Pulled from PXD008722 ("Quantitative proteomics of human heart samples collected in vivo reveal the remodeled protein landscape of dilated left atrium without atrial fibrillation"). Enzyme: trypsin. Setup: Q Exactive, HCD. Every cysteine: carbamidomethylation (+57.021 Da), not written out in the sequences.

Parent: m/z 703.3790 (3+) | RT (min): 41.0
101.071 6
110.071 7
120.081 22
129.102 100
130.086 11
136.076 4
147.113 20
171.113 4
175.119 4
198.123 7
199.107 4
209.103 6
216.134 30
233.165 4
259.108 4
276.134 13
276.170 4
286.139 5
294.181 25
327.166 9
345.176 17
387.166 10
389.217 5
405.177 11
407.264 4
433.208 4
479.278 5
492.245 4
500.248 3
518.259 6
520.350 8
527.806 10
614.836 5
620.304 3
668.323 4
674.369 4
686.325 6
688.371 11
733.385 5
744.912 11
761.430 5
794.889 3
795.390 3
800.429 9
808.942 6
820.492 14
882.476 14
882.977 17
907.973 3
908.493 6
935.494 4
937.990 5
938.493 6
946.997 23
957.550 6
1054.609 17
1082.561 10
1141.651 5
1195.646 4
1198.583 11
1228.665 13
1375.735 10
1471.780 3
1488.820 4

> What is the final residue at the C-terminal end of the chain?
Lysine, i.e. K.

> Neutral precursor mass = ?
Take the m/z, subtract 1.00728, multiply what remains by 3, and you get 2107.115 Da.

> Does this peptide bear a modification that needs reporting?
Nope.

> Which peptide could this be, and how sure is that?
1) SKEFQLFSSPHGKDLLFK | near certain, 99%

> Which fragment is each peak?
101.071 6 imm(Q)
110.071 7 imm(H)
120.081 22 imm(F)
129.102 100 y1-H2O
130.086 11 y1-NH3
136.076 4 unassigned
147.113 20 y1
171.113 4 unassigned
175.119 4 unassigned
198.123 7 b2-H2O
199.107 4 b2-NH3
209.103 6 unassigned
216.134 30 b2
233.165 4 unassigned
259.108 4 unassigned
276.134 13 int FQ
276.170 4 y2-H2O
286.139 5 unassigned
294.181 25 y2
327.166 9 b3-H2O
345.176 17 b3
387.166 10 int EFQ-H2O
389.217 5 int FQL
405.177 11 int EFQ
407.264 4 y3
433.208 4 unassigned
479.278 5 y8²⁺
492.245 4 b4
500.248 3 unassigned
518.259 6 int EFQL
520.350 8 y4
527.806 10 y9²⁺
614.836 5 y11²⁺
620.304 3 b5
668.323 4 unassigned
674.369 4 y17³⁺
686.325 6 unassigned
688.371 11 y12²⁺
733.385 5 b6
744.912 11 y13²⁺
761.430 5 unassigned
794.889 3 b14²⁺
795.390 3 b14²⁺ isotope
800.429 9 y14-NH3²⁺
808.942 6 y14²⁺
820.492 14 y7
882.476 14 y15²⁺
882.977 17 y15²⁺ isotope
907.973 3 b16²⁺
908.493 6 unassigned
935.494 4 unassigned
937.990 5 y16-H2O²⁺
938.493 6 y16-NH3²⁺
946.997 23 y16²⁺
957.550 6 y8
1054.609 17 y9
1082.561 10 unassigned
1141.651 5 unassigned
1195.646 4 unassigned
1198.583 11 unassigned
1228.665 13 y11
1375.735 10 y12
1471.780 3 y13-NH3
1488.820 4 y13